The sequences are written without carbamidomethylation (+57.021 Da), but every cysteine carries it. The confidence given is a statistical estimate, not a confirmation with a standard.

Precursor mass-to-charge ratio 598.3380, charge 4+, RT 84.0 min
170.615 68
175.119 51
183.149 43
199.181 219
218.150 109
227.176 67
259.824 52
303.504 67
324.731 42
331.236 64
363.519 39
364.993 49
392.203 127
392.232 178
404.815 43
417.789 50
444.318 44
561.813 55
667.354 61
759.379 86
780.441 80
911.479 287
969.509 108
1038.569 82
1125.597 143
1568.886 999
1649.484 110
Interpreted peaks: 199.181 [a2], 218.150 [y2], 227.176 [b2], 331.236 [y3], 444.318 [y4], 1038.569 [y9], 1125.597 [y10]
Candidate peptides:
1) ILGPRLENIMKSYMNSVLLAK (prob. 90%)
PTMs: none; Formula: C107H184N28O29S2; Precursor error: +0.1 ppm; Bonds covered: 6 of 20; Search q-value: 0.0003; Measured neutral mass: 2389.323 Da; Order not shown by the fragments: G3-K11, Y13-V17, A20-K21

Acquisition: organism=Schistosoma mansoni. Experimental condition: material: esophageal fragment; time: adult, 45 days after mouse infection. Peptides were generated by digestion with trypsin.